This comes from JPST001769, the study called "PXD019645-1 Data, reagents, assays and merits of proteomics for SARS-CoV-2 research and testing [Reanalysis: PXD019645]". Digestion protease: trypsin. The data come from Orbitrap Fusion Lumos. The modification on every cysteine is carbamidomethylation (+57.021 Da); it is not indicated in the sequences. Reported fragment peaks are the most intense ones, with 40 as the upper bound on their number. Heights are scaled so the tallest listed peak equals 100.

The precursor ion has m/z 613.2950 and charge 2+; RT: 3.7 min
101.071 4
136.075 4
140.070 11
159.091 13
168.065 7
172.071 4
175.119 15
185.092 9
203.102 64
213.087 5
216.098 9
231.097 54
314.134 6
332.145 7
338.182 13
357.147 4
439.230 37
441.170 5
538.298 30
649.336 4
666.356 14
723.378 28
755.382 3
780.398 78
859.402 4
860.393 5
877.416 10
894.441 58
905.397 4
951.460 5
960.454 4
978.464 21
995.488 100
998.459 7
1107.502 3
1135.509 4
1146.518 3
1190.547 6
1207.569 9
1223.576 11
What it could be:
* TETNGGQVTYR (99%)
Elemental formula: C50H80N16O20
Monoisotopic mass: 1224.5735 Da
Precursor mass error: +1.6 ppm
Cleavages seen: 9 of 10
Measured neutral mass: 1224.575 Da
Fragment annotation: {"995.49": "y_9", "780.40": "y_7", "203.10": "a_2", "894.44": "y_8", "231.10": "b_2", "439.23": "y_3", "538.30": "y_4", "723.38": "y_6", "978.46": "y_9-17", "175.12": "y_1", "666.36": "y_5", "338.18": "y_2", "877.42": "y_8-17", "216.10": "TN internal", "332.15": "b_3", "314.13": "b_3-18", "213.09": "b_2-18", "136.08": "immonium Y", "172.07": "NG internal", "101.07": "immonium Q", "649.34": "y_5-17", "1107.50": "y_10-17"}